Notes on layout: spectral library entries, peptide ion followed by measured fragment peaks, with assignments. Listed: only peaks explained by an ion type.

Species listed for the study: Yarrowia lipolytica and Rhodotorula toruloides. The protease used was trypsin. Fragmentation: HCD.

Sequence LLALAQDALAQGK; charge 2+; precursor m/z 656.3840
[157.13]=10 <int. LA-CO>
[185.13]=11 <int. LA>
[199.18]=55 <a(2)+>
[204.13]=15 <y(2)+>
[227.17]=53 <b(2)+>
[298.21]=62 <b(3)+>
[332.19]=14 <y(3)+>
[369.25]=15 <int. LALA>
[383.30]=9 <a(4)+>
[403.23]=23 <y(4)+>
[411.29]=12 <b(4)+>
[451.24]=7 <y(9)++>
[482.33]=8 <b(5)+>
[499.29]=79 <y(5)-NH3+>
[507.78]=6 <y(10)++>
[516.31]=8 <y(5)+>
[543.30]=6 <y(11)++>
[587.35]=14 <y(6)+>
[702.38]=30 <y(7)+>
[796.47]=8 <b(8)+>
[813.40]=15 <y(8)-NH3+>
[830.44]=40 <y(8)+>
[901.47]=100 <y(9)+>
[1014.55]=44 <y(10)+>
[1085.59]=79 <y(11)+>
Match confidence: secure, 99%

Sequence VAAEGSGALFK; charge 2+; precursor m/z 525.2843
[115.09]=3 <int. AA-CO>
[120.08]=1 <immonium F>
[129.10]=3 <y(1)-H2O+>
[130.09]=3 <y(1)-NH3+>
[143.08]=5 <int. AA>
[143.12]=42 <a(2)+>
[147.11]=6 <y(1)+>
[171.11]=51 <b(2)+>
[173.09]=8 <int. AE-CO>
[201.09]=10 <int. AE>
[242.15]=15 <b(3)+>
[258.11]=1 <int. AEG>
[272.12]=3 <int. AAE>
[294.18]=7 <y(2)+>
[343.20]=3 <a(4)+>
[371.19]=5 <b(4)+>
[407.27]=5 <y(3)+>
[431.23]=4 <y(9)-H2O++>
[440.23]=7 <y(9)++>
[475.75]=2 <y(10)++>
[478.30]=2 <y(4)+>
[497.23]=3 <b(6)-H2O+>
[515.25]=3 <b(6)+>
[535.32]=7 <y(5)+>
[622.35]=6 <y(6)+>
[661.37]=2 <y(7)-H2O+>
[679.38]=57 <y(7)+>
[790.40]=7 <y(8)-H2O+>
[808.42]=37 <y(8)+>
[861.45]=2 <y(9)-H2O+>
[879.45]=100 <y(9)+>
[950.49]=39 <y(10)+>
Match confidence: secure, 99%